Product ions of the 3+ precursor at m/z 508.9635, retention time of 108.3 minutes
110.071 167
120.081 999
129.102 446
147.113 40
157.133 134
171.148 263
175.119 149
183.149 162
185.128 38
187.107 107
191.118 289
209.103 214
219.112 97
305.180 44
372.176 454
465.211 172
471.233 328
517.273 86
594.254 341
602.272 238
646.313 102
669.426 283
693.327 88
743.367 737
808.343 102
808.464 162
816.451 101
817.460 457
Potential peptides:
* GGIKTVIIPEENVR (0.90)
Modified residues: none | Monoisotopic mass: 1523.8671 Da | Mass error: +1.0 ppm | Matched intensity: 20% | Backbone bonds with an ion: 5 of 13 | Protein's organism: Pseudomonas putida | Measured neutral mass: 1523.869 Da
Peak assignments: 175.119 [y1] | 517.273 [y4] | 646.313 [y5] | 669.426 [b7] | 743.367 [y6]

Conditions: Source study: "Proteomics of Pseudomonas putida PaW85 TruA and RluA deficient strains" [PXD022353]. Origin (species): Pseudomonas putida KT2440. Conditions of this sample: strain: PaW85 (KT2440 isogenic); material: whole cells; genotype: wild type; medium: M9 glucose + casamino acids; time: mid-log phase. Digest: trypsin. Instrument = LTQ Orbitrap XL.